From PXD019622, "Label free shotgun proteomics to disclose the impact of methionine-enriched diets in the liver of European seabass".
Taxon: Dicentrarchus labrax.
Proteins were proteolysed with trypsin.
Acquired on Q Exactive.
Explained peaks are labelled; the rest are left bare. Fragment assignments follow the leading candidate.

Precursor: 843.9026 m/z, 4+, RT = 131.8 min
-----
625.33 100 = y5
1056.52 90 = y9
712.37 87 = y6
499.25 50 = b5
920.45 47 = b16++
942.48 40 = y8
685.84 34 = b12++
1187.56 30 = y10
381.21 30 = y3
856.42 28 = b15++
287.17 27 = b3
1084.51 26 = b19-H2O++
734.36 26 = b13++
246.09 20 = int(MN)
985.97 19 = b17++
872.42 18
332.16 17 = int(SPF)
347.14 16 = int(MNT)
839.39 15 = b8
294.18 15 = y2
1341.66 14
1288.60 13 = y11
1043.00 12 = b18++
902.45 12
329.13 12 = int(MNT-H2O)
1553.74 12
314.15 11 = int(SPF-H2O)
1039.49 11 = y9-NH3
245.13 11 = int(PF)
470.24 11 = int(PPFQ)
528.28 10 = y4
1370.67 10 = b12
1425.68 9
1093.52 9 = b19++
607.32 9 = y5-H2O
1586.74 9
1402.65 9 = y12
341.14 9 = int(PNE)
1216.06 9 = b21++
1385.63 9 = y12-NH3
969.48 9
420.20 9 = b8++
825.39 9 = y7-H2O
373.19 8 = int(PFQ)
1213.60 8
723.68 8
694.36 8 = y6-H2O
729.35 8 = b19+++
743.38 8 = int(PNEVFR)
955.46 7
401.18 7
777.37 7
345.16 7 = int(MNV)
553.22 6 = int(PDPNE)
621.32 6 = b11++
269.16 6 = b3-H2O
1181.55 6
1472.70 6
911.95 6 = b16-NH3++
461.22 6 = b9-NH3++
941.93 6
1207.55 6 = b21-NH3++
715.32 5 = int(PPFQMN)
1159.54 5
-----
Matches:
1. TGKPDPNEVFREPPFQMNTMNVMSPFSFK: confident
Mods: none; Theoretical neutral mass: 3371.5777 Da; Mass error: +1.1 ppm; Explained intensity: 87%; Bonds covered: 18 of 28; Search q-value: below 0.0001; From protein: 3-hydroxyanthranilate 3,4-dioxygenase (HAAO, A0A8C4GEC1); Observed mass: 3371.581 Da; Residues the ladder does not order: T1-K3, P4-D5, P6-E8, V9-R11, P14-F15, V22-M23, F28-K29